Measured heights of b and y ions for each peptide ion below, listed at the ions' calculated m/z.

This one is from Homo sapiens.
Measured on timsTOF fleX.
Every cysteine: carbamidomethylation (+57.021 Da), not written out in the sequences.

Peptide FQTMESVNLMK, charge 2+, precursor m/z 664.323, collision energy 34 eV
(823.365 100.0) b7
(1052.511 80.2) y9
(637.265 53.8) b5
(951.464 51.9) y8
(1181.533 40.6) b10
(820.423 39.6) y7
(1050.492 27.4) b9
(724.297 24.5) b6

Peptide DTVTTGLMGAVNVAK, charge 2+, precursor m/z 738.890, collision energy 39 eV
(959.534 100.0) y10
(1060.582 63.6) y11
(1161.630 18.9) y12
(902.513 16.0) y9
(947.450 5.1) b10
(876.413 4.8) b9
(1260.698 4.7) y13
(575.267 3.7) b6
(1046.519 2.1) b11
(688.351 1.7) b7
(1160.562 1.0) b12

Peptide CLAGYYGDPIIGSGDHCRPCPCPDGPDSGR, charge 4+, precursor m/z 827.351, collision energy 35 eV
(1042.410 100.0) y19²⁺
(728.307 77.7) b6
(970.383 67.9) y17²⁺
(1098.952 45.5) y20²⁺
(997.408 23.2) b9
(1204.020 23.2) y22²⁺
(1110.492 17.9) b10
(1013.899 12.5) y18²⁺
(900.356 8.9) b8

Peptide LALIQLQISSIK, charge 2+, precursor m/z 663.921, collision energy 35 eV
(1029.630 100.0) y9
(1142.714 97.3) y10
(916.546 66.7) y8
(980.614 53.3) b9
(893.582 17.3) b8

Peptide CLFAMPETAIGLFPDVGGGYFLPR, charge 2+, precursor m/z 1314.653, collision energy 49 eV
(866.452 100.0) y8
(720.321 87.7) b6
(1134.532 67.7) b10
(965.520 58.4) y9
(1021.448 36.9) b9
(1080.547 35.4) y10
(1177.600 35.4) y11
(950.411 24.6) b8
(1191.554 15.4) b11

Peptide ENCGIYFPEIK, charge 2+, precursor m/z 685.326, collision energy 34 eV
(966.529 100.0) y8
(909.508 42.3) y7
(796.424 37.2) y6
(981.413 37.2) b8
(1126.560 21.9) y9

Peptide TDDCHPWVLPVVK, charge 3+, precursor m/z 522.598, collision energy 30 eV
(937.587 100.0) y8
(1011.399 84.8) b8
(840.534 54.2) y7
(912.331 38.1) b7
(1124.483 8.5) b9